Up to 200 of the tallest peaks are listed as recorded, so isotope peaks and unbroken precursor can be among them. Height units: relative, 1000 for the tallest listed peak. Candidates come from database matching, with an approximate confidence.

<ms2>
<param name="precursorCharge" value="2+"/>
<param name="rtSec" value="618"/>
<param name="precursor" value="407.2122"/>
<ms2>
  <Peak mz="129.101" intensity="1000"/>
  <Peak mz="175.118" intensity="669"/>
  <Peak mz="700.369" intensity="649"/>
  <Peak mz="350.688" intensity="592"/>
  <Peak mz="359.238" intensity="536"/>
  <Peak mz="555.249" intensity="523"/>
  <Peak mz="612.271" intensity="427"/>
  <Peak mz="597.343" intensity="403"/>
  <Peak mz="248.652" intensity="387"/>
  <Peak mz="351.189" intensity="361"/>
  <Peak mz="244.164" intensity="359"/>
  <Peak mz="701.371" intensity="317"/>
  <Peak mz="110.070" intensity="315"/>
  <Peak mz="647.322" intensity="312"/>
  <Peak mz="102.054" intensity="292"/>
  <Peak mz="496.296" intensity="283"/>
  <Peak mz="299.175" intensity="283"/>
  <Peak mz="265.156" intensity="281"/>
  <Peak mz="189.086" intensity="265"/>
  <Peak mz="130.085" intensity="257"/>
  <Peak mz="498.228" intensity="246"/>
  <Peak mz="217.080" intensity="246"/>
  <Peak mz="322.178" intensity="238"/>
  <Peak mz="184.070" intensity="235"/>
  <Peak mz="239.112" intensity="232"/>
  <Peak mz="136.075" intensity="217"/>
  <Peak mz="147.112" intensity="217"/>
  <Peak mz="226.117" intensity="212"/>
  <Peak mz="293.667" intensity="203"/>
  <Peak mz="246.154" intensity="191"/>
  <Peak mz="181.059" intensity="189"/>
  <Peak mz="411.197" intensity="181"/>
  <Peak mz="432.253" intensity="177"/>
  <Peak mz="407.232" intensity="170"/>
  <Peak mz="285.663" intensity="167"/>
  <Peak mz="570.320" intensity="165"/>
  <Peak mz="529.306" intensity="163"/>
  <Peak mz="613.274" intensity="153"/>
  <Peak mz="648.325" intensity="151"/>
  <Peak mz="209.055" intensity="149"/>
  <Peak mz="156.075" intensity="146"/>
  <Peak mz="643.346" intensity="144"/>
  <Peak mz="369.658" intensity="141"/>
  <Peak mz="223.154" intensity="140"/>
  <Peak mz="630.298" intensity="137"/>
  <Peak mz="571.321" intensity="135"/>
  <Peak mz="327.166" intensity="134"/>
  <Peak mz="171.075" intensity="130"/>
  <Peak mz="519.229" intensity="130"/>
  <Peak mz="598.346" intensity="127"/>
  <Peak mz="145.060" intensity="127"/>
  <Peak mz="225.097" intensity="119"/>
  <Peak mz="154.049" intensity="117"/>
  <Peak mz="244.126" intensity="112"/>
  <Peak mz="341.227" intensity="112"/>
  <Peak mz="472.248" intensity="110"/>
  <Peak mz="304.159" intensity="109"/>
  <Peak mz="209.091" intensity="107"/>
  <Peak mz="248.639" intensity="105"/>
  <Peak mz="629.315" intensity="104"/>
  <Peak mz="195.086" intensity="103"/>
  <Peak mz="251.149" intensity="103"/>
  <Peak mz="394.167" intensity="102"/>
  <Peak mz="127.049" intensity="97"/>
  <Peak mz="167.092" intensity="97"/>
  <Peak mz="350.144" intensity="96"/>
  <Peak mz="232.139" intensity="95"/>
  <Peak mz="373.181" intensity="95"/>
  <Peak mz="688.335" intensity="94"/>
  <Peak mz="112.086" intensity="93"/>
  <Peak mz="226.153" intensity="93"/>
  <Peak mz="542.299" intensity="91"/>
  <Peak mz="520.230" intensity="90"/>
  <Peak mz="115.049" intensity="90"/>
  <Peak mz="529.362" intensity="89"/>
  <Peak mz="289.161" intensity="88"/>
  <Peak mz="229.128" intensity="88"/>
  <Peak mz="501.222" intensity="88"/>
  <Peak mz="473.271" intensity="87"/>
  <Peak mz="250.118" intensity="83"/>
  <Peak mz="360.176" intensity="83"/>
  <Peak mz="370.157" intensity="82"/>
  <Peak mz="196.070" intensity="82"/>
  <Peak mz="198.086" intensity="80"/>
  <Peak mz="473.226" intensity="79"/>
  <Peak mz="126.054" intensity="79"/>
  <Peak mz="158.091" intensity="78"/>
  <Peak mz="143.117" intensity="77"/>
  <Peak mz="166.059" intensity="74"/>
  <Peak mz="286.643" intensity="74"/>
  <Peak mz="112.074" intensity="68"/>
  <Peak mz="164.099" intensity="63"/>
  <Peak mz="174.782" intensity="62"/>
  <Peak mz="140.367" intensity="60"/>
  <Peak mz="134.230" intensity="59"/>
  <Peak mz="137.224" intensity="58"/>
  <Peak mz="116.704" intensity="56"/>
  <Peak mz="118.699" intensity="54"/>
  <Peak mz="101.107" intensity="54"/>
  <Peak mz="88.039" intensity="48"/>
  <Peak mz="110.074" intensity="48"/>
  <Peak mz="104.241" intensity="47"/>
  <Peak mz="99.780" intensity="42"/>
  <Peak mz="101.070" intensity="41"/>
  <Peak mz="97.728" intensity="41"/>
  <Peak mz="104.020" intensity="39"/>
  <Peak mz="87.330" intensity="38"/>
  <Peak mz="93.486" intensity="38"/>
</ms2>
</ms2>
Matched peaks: 175.12: y1; 246.15: y2; 359.24: y3; 496.30: y4; 248.65: y4^2; 597.34: y5; 299.18: y5^2; 217.08: b2; 158.09: y1-17; 229.13: y2-17; 341.23: y3-18; 189.09: a2; 102.05: imm. E; 110.07: imm. H; 112.09: imm. R-17; 598.35: y5 isotope
Call: SETHIAR
Match confidence: highly likely, 95%
Modified residues: none | Chemical formula: C33H56N12O12 | Precursor mass error: -5.2 ppm | Intensity explained: 24% | Backbone bonds with an ion: 5 of 6 | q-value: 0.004 | Precursor neutral mass: 812.410 Da | Order not fixed by the main ion series: S1-E2

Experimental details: The peptides result from digestion with trypsin. Peptides were fragmented with HCD and the spectra were recorded on Orbitrap Fusion Lumos.